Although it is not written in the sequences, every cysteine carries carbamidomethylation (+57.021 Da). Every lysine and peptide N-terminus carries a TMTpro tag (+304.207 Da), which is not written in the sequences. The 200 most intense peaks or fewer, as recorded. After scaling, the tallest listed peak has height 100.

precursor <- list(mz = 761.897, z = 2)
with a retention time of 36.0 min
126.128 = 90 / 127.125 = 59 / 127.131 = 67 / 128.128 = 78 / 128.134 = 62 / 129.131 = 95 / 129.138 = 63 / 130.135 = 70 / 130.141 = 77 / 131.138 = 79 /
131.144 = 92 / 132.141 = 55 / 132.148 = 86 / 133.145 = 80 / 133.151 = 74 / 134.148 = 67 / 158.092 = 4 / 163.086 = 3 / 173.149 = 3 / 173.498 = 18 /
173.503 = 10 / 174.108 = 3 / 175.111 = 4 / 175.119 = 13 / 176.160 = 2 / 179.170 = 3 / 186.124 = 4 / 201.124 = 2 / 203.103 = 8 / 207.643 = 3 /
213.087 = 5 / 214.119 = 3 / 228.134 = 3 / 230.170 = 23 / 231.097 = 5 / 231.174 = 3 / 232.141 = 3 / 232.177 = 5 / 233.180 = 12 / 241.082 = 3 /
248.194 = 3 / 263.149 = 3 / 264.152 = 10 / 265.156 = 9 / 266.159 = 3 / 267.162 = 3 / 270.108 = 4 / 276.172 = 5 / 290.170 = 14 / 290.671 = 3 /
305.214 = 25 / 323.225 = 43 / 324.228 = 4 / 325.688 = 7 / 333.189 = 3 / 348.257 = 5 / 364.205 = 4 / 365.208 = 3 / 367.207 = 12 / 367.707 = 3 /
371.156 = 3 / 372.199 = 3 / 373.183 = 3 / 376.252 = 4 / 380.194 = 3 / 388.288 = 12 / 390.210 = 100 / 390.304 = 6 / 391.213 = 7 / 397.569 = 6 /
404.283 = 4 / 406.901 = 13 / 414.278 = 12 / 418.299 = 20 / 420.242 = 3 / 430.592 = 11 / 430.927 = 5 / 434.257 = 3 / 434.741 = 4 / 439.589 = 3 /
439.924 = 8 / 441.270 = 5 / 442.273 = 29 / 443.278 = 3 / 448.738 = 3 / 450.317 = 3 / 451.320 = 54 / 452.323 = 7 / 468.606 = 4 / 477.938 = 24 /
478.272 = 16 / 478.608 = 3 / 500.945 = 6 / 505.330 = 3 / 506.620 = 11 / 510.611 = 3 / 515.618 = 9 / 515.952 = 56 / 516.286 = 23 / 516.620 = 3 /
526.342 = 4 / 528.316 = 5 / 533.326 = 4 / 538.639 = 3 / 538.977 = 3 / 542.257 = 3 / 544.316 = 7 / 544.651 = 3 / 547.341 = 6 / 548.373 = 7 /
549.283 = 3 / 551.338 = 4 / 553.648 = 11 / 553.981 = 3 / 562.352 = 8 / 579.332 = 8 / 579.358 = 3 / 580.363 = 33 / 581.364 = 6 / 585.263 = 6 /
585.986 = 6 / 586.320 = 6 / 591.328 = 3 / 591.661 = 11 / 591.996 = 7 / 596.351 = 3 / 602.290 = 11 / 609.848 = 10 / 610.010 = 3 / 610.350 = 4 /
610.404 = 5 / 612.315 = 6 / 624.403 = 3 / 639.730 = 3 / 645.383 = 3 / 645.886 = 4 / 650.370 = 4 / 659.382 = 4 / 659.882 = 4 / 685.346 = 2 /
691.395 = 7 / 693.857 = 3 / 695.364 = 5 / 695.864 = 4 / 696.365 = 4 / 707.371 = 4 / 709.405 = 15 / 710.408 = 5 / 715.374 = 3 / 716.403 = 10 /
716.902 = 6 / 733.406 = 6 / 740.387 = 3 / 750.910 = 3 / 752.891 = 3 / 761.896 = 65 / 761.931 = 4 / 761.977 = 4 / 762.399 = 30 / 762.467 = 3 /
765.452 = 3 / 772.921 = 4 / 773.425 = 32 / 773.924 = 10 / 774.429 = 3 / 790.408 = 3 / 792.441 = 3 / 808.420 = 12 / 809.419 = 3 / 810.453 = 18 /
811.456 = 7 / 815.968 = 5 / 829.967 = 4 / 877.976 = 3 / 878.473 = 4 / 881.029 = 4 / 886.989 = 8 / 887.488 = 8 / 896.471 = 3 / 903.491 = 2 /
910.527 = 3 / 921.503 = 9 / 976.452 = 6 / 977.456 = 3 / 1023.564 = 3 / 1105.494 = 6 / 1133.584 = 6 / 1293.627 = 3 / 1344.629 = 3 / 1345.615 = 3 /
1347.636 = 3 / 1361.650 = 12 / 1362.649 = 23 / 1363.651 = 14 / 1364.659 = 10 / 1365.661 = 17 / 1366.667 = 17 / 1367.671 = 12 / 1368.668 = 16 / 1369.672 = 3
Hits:
#1 LECTLPDGTGR | almost certain, 99%
Chemical formula: C57[13C]7H108N16[15N]2O22S
Calculated mass: 1521.7782 Da
Explained intensity: 57%
Bond coverage: 9 of 10
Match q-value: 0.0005
Protein's organism: Rattus norvegicus
Neutral mass: 1521.779 Da
Order not fixed by the main ion series: P6-D7
Labelled peaks:
126.128,reporter
127.125,reporter
127.131,reporter
128.128,reporter
128.134,reporter
129.131,reporter
129.138,reporter
130.135,reporter
130.141,reporter
131.138,reporter
131.144,reporter
132.141,reporter
132.148,reporter
133.145,reporter
133.151,reporter
134.148,reporter
158.092,y1-NH3
175.119,y1
232.141,y2
305.214,whole tag
333.189,y3
372.199,y4-H2O
373.183,y4-NH3
390.210,y4
390.304,a1
391.213,y4 isotope
418.299,b1
547.341,b2
585.263,y6-NH3
602.290,y6
707.371,b3
715.374,y7
752.891,p-H2O++
761.896,p++
762.399,p++ isotope
790.408,b4-H2O
808.420,b4
809.419,b4 isotope
903.491,b5-H2O
921.503,b5
976.452,y9
977.456,y9 isotope
1105.494,y10
1133.584,b7

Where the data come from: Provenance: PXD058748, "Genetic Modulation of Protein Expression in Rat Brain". Organism of origin: Rattus norvegicus. Experimental condition: material: whole brain. The protease used was trypsin. Instrument used: Orbitrap Fusion. Fragmentation used: HCD.